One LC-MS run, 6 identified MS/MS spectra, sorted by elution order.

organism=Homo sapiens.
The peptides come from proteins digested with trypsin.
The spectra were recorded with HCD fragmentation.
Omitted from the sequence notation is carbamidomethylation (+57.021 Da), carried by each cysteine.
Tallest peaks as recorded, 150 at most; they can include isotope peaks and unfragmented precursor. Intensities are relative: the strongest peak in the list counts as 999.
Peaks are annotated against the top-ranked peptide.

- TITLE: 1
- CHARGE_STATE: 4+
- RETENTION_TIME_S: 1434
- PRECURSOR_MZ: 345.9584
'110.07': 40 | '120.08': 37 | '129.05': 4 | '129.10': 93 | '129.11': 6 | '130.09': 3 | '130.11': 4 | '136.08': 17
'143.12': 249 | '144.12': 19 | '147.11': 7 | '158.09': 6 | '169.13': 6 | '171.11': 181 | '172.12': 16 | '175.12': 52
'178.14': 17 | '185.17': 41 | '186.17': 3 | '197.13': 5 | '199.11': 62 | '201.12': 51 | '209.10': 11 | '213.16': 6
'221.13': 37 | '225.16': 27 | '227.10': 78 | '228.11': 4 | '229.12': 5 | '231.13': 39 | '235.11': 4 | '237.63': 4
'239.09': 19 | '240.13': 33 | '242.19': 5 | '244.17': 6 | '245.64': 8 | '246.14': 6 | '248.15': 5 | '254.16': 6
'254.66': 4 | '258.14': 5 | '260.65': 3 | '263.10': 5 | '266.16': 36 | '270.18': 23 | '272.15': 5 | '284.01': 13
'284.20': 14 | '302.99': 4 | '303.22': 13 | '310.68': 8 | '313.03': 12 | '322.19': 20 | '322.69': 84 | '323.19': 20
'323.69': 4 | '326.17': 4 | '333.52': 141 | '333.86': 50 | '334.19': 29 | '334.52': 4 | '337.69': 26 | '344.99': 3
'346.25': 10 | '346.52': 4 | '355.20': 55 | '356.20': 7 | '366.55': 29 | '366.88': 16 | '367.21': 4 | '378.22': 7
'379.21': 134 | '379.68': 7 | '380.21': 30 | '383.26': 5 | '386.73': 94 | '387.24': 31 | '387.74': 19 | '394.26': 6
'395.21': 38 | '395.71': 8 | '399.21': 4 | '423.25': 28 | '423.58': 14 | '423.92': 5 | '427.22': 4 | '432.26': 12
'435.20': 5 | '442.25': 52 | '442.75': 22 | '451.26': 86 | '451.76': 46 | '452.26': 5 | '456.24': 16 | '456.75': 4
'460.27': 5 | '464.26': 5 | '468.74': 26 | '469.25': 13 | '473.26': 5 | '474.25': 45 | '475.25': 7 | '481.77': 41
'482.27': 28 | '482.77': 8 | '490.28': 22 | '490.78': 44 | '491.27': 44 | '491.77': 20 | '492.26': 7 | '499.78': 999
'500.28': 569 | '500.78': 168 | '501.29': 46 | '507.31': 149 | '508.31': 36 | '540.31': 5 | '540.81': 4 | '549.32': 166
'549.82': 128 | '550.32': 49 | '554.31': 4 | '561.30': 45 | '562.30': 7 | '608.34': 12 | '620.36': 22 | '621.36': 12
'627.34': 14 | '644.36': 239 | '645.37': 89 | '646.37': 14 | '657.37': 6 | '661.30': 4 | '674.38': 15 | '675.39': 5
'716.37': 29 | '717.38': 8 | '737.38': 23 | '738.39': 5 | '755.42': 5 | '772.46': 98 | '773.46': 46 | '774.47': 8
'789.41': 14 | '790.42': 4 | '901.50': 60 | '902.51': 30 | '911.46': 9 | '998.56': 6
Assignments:
- 110.07: imm(H)
- 120.08: imm(F)
- 143.12: a2
- 144.12: a2 M+1
- 158.09: y1-NH3
- 169.13: internal-VP-CO
- 171.11: b2
- 172.12: b2 M+1
- 175.12: y1
- 185.17: internal-LV-CO
- 186.17: internal-LV-CO M+1
- 197.13: internal-VP
- 199.11: internal-PE-CO
- 213.16: internal-LV
- 227.10: internal-PE
- 228.11: internal-PE M+1
- 240.13: internal-EK-H2O
- 245.64: y4-NH3^2
- 246.14: y4-NH3^2 M+1
- 254.16: y4^2
- 254.66: y4^2 M+1
- 258.14: internal-EK
- 266.16: internal-KH
- 270.18: internal-GLV
- 284.20: b3
- 322.19: y2
- 322.69: y5^2
- 323.19: internal-HKG
- 326.17: internal-VPE
- 333.52: y8^3
- 333.86: y8^3 M+1
- 334.19: y8^3 M+2
- 334.52: y8^3 M+3
- 355.20: internal-PEK
- 356.20: internal-PEK M+1
- 366.55: y9^3
- 366.88: y9^3 M+1
- 367.21: y9^3 M+2
- 378.22: y6-NH3^2
- 379.21: y3
- 380.21: y3 M+1
- 383.26: b4
- 386.73: y6^2
- 387.24: y6^2 M+1
- 387.74: y6^2 M+2
- 394.26: internal-KHK
- 423.25: y11^3
- 423.58: y11^3 M+1
- 423.92: y11^3 M+2
- 442.25: y7-H2O^2
- 442.75: y7-H2O^2 M+1
- 451.26: y7^2
- 451.76: y7^2 M+1
- 452.26: y7^2 M+2
- 490.28: y4-NH3
- 490.78: y8-H2O^2
- 499.78: y8^2
- 500.28: y8^2 M+1
- 500.78: y8^2 M+2
- 501.29: y8^2 M+3
- 507.31: y4
- 508.31: y4 M+1
- 540.31: y9-H2O^2
- 540.81: y9-H2O^2 M+1
- 549.32: y9^2
- 549.82: y9^2 M+1
- 550.32: y9^2 M+2
- 620.36: internal-PEKHK
- 621.36: internal-PEKHK M+1
- 627.34: y5-NH3
- 644.36: y5
- 645.37: y5 M+1
- 646.37: y5 M+2
- 772.46: y6
- 773.46: y6 M+1
- 774.47: y6 M+2
- 901.50: y7
- 902.51: y7 M+1
- 998.56: y8
Top hit: LGLVPEKHKGFR 99%
Precursor mass error: +0.5 ppm | From protein: N-acetyllactosaminide beta-1,3-N-acetylglucosaminyltransferase 2 (B3GNT2, Q9NY97) | Observed mass: 1379.804 Da

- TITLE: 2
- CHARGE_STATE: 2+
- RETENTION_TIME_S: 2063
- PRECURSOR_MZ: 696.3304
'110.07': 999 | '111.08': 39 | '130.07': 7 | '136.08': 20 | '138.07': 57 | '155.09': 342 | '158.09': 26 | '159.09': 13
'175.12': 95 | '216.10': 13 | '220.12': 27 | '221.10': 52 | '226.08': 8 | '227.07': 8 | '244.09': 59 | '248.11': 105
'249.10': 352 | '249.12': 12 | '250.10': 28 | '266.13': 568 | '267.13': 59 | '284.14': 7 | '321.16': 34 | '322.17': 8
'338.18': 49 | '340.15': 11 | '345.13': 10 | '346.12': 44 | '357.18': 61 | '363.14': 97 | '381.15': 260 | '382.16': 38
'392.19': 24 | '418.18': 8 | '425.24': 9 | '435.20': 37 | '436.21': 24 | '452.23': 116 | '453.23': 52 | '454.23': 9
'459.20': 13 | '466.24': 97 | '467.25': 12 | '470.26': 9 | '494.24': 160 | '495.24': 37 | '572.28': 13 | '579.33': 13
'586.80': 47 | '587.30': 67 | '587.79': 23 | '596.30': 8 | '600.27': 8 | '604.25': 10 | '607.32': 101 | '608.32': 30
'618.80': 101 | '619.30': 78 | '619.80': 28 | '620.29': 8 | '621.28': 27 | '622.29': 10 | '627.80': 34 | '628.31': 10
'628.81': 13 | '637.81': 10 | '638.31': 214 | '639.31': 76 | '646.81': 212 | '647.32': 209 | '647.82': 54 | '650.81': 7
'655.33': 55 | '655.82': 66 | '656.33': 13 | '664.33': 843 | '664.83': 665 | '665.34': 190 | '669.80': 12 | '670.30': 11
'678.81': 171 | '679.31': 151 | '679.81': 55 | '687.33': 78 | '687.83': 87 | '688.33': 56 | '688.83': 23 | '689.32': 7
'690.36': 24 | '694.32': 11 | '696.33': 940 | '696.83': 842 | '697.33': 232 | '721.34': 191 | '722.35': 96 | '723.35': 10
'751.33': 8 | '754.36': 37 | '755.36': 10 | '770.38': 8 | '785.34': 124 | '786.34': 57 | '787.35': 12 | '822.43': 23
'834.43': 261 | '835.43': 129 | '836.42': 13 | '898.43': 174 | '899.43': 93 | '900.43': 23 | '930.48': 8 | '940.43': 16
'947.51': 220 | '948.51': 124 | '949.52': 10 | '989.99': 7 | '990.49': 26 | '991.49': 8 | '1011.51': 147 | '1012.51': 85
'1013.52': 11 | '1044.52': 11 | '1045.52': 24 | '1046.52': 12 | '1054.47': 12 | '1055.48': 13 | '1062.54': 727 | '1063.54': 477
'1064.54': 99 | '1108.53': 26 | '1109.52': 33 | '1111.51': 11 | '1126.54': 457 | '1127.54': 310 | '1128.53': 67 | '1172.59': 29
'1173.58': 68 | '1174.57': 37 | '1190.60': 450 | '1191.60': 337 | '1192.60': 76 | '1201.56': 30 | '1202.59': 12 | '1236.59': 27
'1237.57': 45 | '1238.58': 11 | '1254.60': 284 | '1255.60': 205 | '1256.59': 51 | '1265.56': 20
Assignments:
- 110.07: imm(H)
- 111.08: imm(H) M+1
- 136.08: imm(Y)
- 158.09: y1-NH3
- 159.09: imm(W)
- 175.12: y1
- 216.10: internal-QD-CO
- 244.09: internal-QD
- 248.11: b2-H2O
- 249.10: b2-NH3
- 250.10: b2-NH3 M+1
- 266.13: b2
- 267.13: b2 M+1
- 321.16: y2-NH3
- 338.18: y2
- 357.18: internal-QDI
- 363.14: b3-H2O
- 381.15: b3
- 382.16: b3 M+1
- 435.20: y3-NH3
- 452.23: y3
- 453.23: y3 M+1
- 454.23: y3 M+2
- 466.24: a4
- 467.25: a4 M+1
- 470.26: internal-QDIL
- 494.24: b4
- 495.24: b4 M+1
- 600.27: b9-H2O^2
- 607.32: b5
- 608.32: b5 M+1
- 618.80: y9-H2O^2
- 619.30: y9-H2O^2 M+1
- 619.80: y9-H2O^2 M+2
- 620.29: y4-H2O
- 621.28: y4-NH3
- 622.29: y4-NH3 M+1
- 627.80: y9^2
- 628.31: y9^2 M+1
- 628.81: y9^2 M+2
- 638.31: y4
- 639.31: y4 M+1
- 664.33: prec-CH4SO^2
- 664.83: prec-CH4SO^2 M+1
- 665.34: prec-CH4SO^2 M+2
- 687.33: prec-H2O^2
- 687.83: prec-H2O^2 M+1
- 688.33: prec-H2O^2 M+2
- 688.83: prec-H2O^2 M+3
- 690.36: b6-CH4SO
- 696.33: prec^2
- 696.83: prec^2 M+1
- 697.33: prec^2 M+2
- 721.34: y5-CH4SO
- 722.35: y5-CH4SO M+1
- 723.35: y5-CH4SO M+2
- 754.36: b6
- 755.36: b6 M+1
- 785.34: y5
- 786.34: y5 M+1
- 787.35: y5 M+2
- 834.43: y6-CH4SO
- 835.43: y6-CH4SO M+1
- 898.43: y6
- 899.43: y6 M+1
- 900.43: y6 M+2
- 940.43: b7
- 947.51: y7-CH4SO
- 948.51: y7-CH4SO M+1
- 949.52: y7-CH4SO M+2
- 990.49: b8-CH4SO
- 991.49: b8-CH4SO M+1
- 1011.51: y7
- 1012.51: y7 M+1
- 1013.52: y7 M+2
- 1054.47: b8
- 1055.48: b8 M+1
- 1062.54: y8-CH4SO
- 1063.54: y8-CH4SO M+1
- 1064.54: y8-CH4SO M+2
- 1108.53: y8-H2O
- 1109.52: y8-NH3
- 1126.54: y8
- 1127.54: y8 M+1
- 1190.60: y9-CH4SO
- 1191.60: y9-CH4SO M+1
- 1192.60: y9-CH4SO M+2
- 1236.59: y9-H2O
- 1237.57: y9-NH3
- 1238.58: y9-NH3 M+1
- 1254.60: y9
- 1255.60: y9 M+1
Top hit: HQDILM[Oxidation]WNYR 99%
Precursor mass error: +0.7 ppm | From protein: N-acetyllactosaminide beta-1,3-N-acetylglucosaminyltransferase 2 (B3GNT2, Q9NY97) | Observed mass: 1390.646 Da

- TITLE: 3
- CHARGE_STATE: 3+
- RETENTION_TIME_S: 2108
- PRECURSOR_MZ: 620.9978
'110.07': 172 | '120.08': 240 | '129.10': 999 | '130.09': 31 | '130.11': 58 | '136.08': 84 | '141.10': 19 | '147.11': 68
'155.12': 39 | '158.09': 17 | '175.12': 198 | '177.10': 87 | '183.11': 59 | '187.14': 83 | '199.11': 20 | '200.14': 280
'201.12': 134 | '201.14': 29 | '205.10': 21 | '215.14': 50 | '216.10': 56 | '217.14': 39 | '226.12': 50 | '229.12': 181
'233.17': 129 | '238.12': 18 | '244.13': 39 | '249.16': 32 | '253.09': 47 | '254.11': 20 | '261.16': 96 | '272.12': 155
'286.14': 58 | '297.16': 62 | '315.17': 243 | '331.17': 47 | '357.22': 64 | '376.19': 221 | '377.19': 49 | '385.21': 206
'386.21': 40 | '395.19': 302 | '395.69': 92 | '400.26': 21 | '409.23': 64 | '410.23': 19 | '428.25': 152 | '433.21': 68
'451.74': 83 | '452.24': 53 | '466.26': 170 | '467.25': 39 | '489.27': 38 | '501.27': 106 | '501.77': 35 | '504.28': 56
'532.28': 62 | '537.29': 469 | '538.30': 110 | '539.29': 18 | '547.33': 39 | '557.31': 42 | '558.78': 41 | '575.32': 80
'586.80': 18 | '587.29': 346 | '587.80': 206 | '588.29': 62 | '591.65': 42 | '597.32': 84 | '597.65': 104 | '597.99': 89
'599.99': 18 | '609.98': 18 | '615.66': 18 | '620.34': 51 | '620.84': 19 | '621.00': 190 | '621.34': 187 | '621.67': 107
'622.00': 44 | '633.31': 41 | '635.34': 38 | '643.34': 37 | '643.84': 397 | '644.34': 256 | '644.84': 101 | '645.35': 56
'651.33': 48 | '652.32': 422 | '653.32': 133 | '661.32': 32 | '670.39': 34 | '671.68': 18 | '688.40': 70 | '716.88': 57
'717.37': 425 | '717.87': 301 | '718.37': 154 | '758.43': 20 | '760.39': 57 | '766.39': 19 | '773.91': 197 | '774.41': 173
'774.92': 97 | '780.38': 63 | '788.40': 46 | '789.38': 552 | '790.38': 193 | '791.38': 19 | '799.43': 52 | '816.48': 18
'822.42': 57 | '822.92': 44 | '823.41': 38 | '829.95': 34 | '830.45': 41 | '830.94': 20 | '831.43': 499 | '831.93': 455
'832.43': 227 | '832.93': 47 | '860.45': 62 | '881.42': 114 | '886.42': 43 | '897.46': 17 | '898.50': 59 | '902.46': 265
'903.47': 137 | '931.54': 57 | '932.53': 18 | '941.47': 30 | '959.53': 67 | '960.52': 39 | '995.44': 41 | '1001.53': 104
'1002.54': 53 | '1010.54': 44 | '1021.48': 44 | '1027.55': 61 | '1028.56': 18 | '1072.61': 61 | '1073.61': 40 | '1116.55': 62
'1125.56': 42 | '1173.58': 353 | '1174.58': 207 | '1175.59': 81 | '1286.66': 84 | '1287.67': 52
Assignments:
- 110.07: imm(H)
- 120.08: imm(F)
- 158.09: y1-NH3
- 175.12: y1
- 183.11: b2-NH3
- 200.14: b2
- 201.12: internal-DL-CO
- 201.14: b2 M+1
- 226.12: internal-AGP
- 229.12: internal-DL
- 233.17: internal-LF-CO
- 244.13: internal-KD
- 253.09: internal-HN[Deamidated]
- 261.16: internal-LF
- 272.12: internal-GDV
- 286.14: internal-IGD
- 297.16: b3-H2O
- 315.17: b3
- 357.22: internal-KDL
- 376.19: internal-DLF
- 377.19: internal-DLF M+1
- 385.21: internal-IGDV
- 386.21: internal-IGDV M+1
- 395.19: y7^2
- 395.69: y7^2 M+1
- 400.26: a4
- 409.23: y3
- 410.23: y3 M+1
- 428.25: b4
- 433.21: internal-FIGD
- 451.74: y8^2
- 452.24: y8^2 M+1
- 466.26: y4
- 467.25: y4 M+1
- 489.27: internal-DLFI
- 501.27: y9^2
- 501.77: y9^2 M+1
- 504.28: internal-KDLF
- 537.29: y5
- 538.30: y5 M+1
- 539.29: y5 M+2
- 547.33: a5
- 557.31: b5-H2O
- 558.78: y10^2
- 575.32: b5
- 587.29: y11^2
- 587.80: y11^2 M+1
- 597.32: y16^3
- 597.65: y16^3 M+1
- 597.99: y16^3 M+2
- 621.00: prec^3
- 621.34: prec^3 M+1
- 621.67: prec^3 M+2
- 622.00: prec^3 M+3
- 643.84: y12^2
- 644.34: y12^2 M+1
- 644.84: y12^2 M+2
- 652.32: y6
- 653.32: y6 M+1
- 670.39: b6-H2O
- 688.40: b6
- 717.37: y13^2
- 717.87: y13^2 M+1
- 718.37: y13^2 M+2
- 773.91: y14^2
- 774.41: y14^2 M+1
- 774.92: y14^2 M+2
- 789.38: y7
- 790.38: y7 M+1
- 822.42: y15-H2O^2
- 822.92: y15-H2O^2 M+1
- 823.41: y15-H2O^2 M+2
- 831.43: y15^2
- 831.93: y15^2 M+1
- 832.43: y15^2 M+2
- 832.93: y15^2 M+3
- 860.45: b8
- 902.46: y8
- 903.47: y8 M+1
- 959.53: b9
- 960.52: b9 M+1
- 1001.53: y9
- 1002.54: y9 M+1
- 1072.61: b10
- 1073.61: b10 M+1
- 1116.55: y10
- 1173.58: y11
- 1174.58: y11 M+1
- 1175.59: y11 M+2
- 1286.66: y12
- 1287.67: y12 M+1
Top hit: AKDLFIGDVIHN[Deamidated]AGPHR 99%
Precursor mass error: +3.9 ppm | From protein: N-acetyllactosaminide beta-1,3-N-acetylglucosaminyltransferase 2 (B3GNT2, Q9NY97) | Observed mass: 1859.972 Da

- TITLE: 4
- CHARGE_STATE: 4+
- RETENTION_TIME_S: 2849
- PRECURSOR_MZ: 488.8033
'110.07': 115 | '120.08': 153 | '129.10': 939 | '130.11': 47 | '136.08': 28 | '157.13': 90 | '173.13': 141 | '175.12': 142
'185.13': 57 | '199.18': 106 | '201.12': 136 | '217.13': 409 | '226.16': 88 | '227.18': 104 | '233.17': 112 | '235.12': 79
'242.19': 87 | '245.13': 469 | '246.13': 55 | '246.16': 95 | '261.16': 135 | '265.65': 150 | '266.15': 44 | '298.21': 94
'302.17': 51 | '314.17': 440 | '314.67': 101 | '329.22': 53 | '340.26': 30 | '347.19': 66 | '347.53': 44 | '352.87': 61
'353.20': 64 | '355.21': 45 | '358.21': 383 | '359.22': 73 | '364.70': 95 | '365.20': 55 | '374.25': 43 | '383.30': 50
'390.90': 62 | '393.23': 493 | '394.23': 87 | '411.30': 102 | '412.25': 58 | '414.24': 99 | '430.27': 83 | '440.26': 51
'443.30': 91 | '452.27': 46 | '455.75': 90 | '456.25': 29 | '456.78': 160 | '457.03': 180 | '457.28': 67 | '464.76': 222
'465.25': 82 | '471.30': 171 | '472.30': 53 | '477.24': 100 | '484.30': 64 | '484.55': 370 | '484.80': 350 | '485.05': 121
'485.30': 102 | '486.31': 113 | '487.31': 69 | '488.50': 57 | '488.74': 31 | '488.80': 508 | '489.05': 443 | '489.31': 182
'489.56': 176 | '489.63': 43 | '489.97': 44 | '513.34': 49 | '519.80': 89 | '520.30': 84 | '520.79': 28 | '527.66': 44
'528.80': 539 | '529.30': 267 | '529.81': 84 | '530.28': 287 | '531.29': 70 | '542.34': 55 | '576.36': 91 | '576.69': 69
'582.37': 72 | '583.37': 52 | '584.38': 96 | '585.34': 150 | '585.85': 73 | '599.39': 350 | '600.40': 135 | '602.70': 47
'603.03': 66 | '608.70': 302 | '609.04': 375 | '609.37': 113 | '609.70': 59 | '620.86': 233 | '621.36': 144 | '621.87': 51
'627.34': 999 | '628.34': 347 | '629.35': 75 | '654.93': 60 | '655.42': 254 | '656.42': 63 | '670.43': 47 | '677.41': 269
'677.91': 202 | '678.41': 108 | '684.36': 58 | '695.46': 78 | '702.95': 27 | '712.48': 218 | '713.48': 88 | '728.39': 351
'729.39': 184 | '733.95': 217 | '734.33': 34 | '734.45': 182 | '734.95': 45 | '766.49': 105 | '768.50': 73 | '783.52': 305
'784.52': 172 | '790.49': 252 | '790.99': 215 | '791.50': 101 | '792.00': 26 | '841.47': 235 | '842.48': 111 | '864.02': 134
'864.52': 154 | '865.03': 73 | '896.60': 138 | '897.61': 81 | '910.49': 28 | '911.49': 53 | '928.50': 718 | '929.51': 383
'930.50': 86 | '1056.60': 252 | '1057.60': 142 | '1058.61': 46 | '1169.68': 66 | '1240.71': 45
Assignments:
- 110.07: imm(H)
- 120.08: imm(F)
- 157.13: internal-LA-CO
- 173.13: internal-SL-CO
- 175.12: y1
- 185.13: internal-LA
- 199.18: internal-LL-CO
- 201.12: internal-SL
- 217.13: internal-PF-CO
- 226.16: b2
- 227.18: internal-LL
- 233.17: internal-FL-CO
- 235.12: internal-PH
- 242.19: internal-IK
- 245.13: internal-PF
- 246.13: internal-PF M+1
- 246.16: y2
- 261.16: internal-FL
- 265.65: y4^2
- 266.15: y4^2 M+1
- 298.21: internal-LLA
- 302.17: internal-SLT
- 314.17: y5^2
- 314.67: y5^2 M+1
- 329.22: internal-IKS
- 340.26: internal-LLL
- 352.87: y9^3
- 353.20: y9^3 M+1
- 355.21: b3-H2O
- 358.21: internal-PFL
- 359.22: internal-PFL M+1
- 364.70: y6^2
- 365.20: y6^2 M+1
- 374.25: internal-FLL
- 393.23: y3
- 394.23: y3 M+1
- 411.30: internal-LLLA
- 414.24: y11^3
- 430.27: internal-KSLT
- 455.75: y8-H2O^2
- 456.25: y8-H2O^2 M+1
- 456.78: y16^4
- 457.03: y16^4 M+1
- 457.28: y16^4 M+2
- 464.76: y8^2
- 465.25: y8^2 M+1
- 471.30: internal-PFLL
- 472.30: internal-PFLL M+1
- 484.30: prec-H2O^4
- 484.55: prec-NH3^4
- 484.80: prec-NH3^4 M+1
- 485.05: prec-NH3^4 M+2
- 485.30: prec-NH3^4 M+3
- 486.31: b4
- 487.31: b4 M+1
- 488.80: prec^4
- 489.05: prec^4 M+1
- 489.31: prec^4 M+2
- 489.56: prec^4 M+3
- 519.80: y9-H2O^2
- 528.80: y9^2
- 529.30: y9^2 M+1
- 529.81: y9^2 M+2
- 530.28: y4
- 531.29: y4 M+1
- 576.36: y15^3
- 576.69: y15^3 M+1
- 582.37: b5-NH3
- 583.37: b5-NH3 M+1
- 584.38: internal-PFLLL
- 585.34: y10^2
- 599.39: b5
- 600.40: b5 M+1
- 608.70: y16^3
- 609.04: y16^3 M+1
- 609.37: y16^3 M+2
- 609.70: y16^3 M+3
- 620.86: y11^2
- 621.36: y11^2 M+1
- 621.87: y11^2 M+2
- 627.34: y5
- 628.34: y5 M+1
- 629.35: y5 M+2
- 655.42: internal-PFLLLA
- 656.42: internal-PFLLLA M+1
- 677.41: y12^2
- 677.91: y12^2 M+1
- 678.41: y12^2 M+2
- 695.46: b6-NH3
- 702.95: b13-H2O^2
- 712.48: b6
- 713.48: b6 M+1
- 728.39: y6
- 729.39: y6 M+1
- 733.95: y13^2
- 734.45: y13^2 M+1
- 734.95: y13^2 M+2
- 766.49: b7-NH3
- 783.52: b7
- 784.52: b7 M+1
- 790.49: y14^2
- 790.99: y14^2 M+1
- 791.50: y14^2 M+2
- 792.00: y14^2 M+3
- 841.47: y7
- 842.48: y7 M+1
- 864.02: y15^2
- 864.52: y15^2 M+1
- 865.03: y15^2 M+2
- 896.60: b8
- 897.61: b8 M+1
- 910.49: y8-H2O
- 928.50: y8
- 929.51: y8 M+1
- 930.50: y8 M+2
- 1056.60: y9
- 1057.60: y9 M+1
- 1058.61: y9 M+2
- 1169.68: y10
Top hit: KPFLLLAIKSLTPHFAR 99%
Precursor mass error: +3.6 ppm | From protein: N-acetyllactosaminide beta-1,3-N-acetylglucosaminyltransferase 2 (B3GNT2, Q9NY97) | Observed mass: 1951.184 Da

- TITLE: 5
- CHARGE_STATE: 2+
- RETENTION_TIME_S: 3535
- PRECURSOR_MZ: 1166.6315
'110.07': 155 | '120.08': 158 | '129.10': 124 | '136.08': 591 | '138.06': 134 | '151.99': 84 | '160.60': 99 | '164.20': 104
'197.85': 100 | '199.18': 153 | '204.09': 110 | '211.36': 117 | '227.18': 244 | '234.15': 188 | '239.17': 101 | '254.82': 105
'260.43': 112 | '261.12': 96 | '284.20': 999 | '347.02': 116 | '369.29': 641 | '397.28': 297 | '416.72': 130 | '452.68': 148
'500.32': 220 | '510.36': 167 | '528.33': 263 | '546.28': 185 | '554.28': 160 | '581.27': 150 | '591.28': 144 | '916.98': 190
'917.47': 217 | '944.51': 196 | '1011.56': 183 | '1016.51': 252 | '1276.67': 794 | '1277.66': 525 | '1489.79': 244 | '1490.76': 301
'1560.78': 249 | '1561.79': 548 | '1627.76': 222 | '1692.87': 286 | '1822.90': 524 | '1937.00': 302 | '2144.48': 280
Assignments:
- 120.08: imm(F)
- 129.10: y1-H2O
- 136.08: imm(Y)
- 199.18: a2
- 227.18: b2
- 234.15: y2
- 284.20: b3
- 369.29: a4
- 397.28: b4
- 510.36: b5
- 1016.51: y8
- 1276.67: y10
- 1489.79: y12
- 1822.90: y15
Top hit: LLGILMMANVFIYFIMEVSK 90%
Precursor mass error: +1.7 ppm | From protein: N-acetyllactosaminide beta-1,3-N-acetylglucosaminyltransferase 2 (B3GNT2, Q9NY97) | Observed mass: 2331.248 Da

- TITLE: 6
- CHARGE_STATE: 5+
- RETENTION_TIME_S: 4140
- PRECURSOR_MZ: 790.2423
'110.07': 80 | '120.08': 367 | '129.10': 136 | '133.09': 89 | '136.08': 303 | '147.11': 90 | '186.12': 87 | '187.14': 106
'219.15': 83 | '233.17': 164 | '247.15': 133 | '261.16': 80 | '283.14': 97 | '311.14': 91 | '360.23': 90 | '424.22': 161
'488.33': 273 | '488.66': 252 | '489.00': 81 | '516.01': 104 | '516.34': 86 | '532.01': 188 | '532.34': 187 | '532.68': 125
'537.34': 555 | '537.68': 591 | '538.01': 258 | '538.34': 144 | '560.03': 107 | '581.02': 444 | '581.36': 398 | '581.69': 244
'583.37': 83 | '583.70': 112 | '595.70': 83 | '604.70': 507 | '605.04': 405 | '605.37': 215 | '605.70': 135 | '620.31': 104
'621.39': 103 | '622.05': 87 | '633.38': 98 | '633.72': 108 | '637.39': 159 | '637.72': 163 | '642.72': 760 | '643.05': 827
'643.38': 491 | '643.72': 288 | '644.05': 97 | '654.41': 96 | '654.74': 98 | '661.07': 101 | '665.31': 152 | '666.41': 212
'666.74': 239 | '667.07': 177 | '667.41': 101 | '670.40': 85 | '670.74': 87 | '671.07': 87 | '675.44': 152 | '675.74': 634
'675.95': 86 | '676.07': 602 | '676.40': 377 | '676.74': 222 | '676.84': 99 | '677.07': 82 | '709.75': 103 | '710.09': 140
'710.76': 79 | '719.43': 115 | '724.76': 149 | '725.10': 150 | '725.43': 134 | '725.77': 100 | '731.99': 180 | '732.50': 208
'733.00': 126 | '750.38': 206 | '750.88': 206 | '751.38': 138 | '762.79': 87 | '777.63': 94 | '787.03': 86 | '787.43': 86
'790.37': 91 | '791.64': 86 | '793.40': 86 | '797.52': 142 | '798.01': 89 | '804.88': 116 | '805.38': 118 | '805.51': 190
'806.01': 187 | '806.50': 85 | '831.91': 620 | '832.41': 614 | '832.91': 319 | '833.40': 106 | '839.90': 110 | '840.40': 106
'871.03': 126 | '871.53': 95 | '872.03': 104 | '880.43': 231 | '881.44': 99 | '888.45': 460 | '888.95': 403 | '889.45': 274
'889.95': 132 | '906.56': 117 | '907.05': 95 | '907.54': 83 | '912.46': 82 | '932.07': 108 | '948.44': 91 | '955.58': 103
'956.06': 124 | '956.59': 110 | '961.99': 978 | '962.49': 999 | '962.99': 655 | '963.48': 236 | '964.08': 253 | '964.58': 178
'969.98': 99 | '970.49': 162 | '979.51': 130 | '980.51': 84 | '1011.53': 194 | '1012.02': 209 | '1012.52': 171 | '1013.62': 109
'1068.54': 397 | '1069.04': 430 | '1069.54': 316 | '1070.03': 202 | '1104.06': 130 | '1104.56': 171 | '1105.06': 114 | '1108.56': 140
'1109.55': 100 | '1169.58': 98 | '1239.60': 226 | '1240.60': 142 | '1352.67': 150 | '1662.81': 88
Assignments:
- 120.08: imm(F)
- 129.10: y1-H2O
- 136.08: imm(Y)
- 147.11: y1
- 219.15: internal-VF-CO
- 233.17: internal-FI-CO
- 247.15: internal-VF
- 261.16: internal-FI
- 283.14: internal-YF-CO
- 311.14: internal-YF
- 360.23: internal-VFI
- 424.22: internal-FIY
- 488.33: b13^3
- 488.66: b13^3 M+1
- 489.00: b13^3 M+2
- 537.34: b14^3
- 537.68: b14^3 M+1
- 538.01: b14^3 M+2
- 538.34: b14^3 M+3
- 581.02: b15^3
- 581.36: b15^3 M+1
- 581.69: b15^3 M+2
- 604.70: b16^3
- 605.04: b16^3 M+1
- 605.37: b16^3 M+2
- 605.70: b16^3 M+3
- 642.72: b17^3
- 643.05: b17^3 M+1
- 643.38: b17^3 M+2
- 643.72: b17^3 M+3
- 665.31: y6
- 675.44: b12^2
- 675.74: b18^3
- 675.95: b12^2 M+1
- 676.07: b18^3 M+1
- 676.40: b18^3 M+2
- 676.74: b18^3 M+3
- 676.84: y12^2
- 724.76: b19^3
- 725.10: b19^3 M+1
- 725.43: b19^3 M+2
- 725.77: b19^3 M+3
- 731.99: b13^2
- 732.50: b13^2 M+1
- 733.00: b13^2 M+2
- 750.38: y13^2
- 750.88: y13^2 M+1
- 751.38: y13^2 M+2
- 793.40: y7
- 805.51: b14^2
- 806.01: b14^2 M+1
- 806.50: b14^2 M+2
- 831.91: y14^2
- 832.41: y14^2 M+1
- 832.91: y14^2 M+2
- 833.40: y14^2 M+3
- 871.03: b15^2
- 871.53: b15^2 M+1
- 872.03: b15^2 M+2
- 880.43: y8
- 881.44: y8 M+1
- 888.45: y15^2
- 888.95: y15^2 M+1
- 889.45: y15^2 M+2
- 889.95: y15^2 M+3
- 961.99: y16^2
- 962.49: y16^2 M+1
- 962.99: y16^2 M+2
- 963.48: y16^2 M+3
- 979.51: y9
- 980.51: y9 M+1
- 1011.53: y17^2
- 1068.54: y18^2
- 1069.04: y18^2 M+1
- 1069.54: y18^2 M+2
- 1070.03: y18^2 M+3
- 1104.06: y19^2
- 1104.56: y19^2 M+1
- 1105.06: y19^2 M+2
- 1108.56: y10
- 1169.58: y20^2
- 1239.60: y11
- 1240.60: y11 M+1
- 1352.67: y12
- 1662.81: y14
Top hit: SVGRRRIKLLGILM[Oxidation]MANVFIYFIMEVSKSSSQEK 85%
Precursor mass error: +9.9 ppm | From protein: N-acetyllactosaminide beta-1,3-N-acetylglucosaminyltransferase 2 (B3GNT2, Q9NY97) | Observed mass: 3946.175 Da